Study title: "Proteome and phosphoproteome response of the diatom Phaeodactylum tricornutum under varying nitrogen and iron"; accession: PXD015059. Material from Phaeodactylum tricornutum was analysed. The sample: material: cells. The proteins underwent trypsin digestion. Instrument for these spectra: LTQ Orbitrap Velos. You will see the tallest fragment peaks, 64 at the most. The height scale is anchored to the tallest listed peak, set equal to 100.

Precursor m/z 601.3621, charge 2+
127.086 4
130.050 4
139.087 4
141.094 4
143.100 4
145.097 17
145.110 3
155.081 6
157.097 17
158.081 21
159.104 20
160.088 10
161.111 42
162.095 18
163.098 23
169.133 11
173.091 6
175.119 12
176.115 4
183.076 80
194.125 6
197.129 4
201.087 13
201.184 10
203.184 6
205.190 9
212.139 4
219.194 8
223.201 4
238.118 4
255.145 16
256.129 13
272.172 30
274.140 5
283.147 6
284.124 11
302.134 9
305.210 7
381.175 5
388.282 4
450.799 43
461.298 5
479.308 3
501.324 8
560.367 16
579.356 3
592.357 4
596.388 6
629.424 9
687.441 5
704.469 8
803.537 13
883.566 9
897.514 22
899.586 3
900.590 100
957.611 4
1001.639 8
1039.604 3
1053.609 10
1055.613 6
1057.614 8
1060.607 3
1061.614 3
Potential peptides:
#1 (+42.01)-SATPVK(+304.21)PR (99%)
Modified residues: acetylation on the N-terminus and an iTRAQ 8-plex tag on K6
Molecular formula: C46[13C]7H92N15[15N]O15
Monoisotopic mass: 1200.7133 Da
Matched intensity: 53%
Backbone bonds with an ion: 7 of 7
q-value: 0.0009
Taxon: Phaeodactylum tricornutum
Order taken from the database: none
Peak annotations: y1 = 175.119; y2 = 272.172; y3 = 704.469; y4 = 803.537; y5 = 900.590; y5(2+) = 450.799; y6 = 1001.639; y6(2+) = 501.324; b1 = 130.050; b2 = 201.087; b3 = 302.134; y2-17 = 255.145; y3-17 = 687.441; y5-17 = 883.566; b2-18 = 183.076; b3-18 = 284.124; b4-18 = 381.175; a2 = 173.091; a3 = 274.140; precursor-18(2+) = 592.357; int(PV-28) = 169.133; int(PV) = 197.129; int(PVK(+304.21)) = 629.424; cleaved tag = 305.210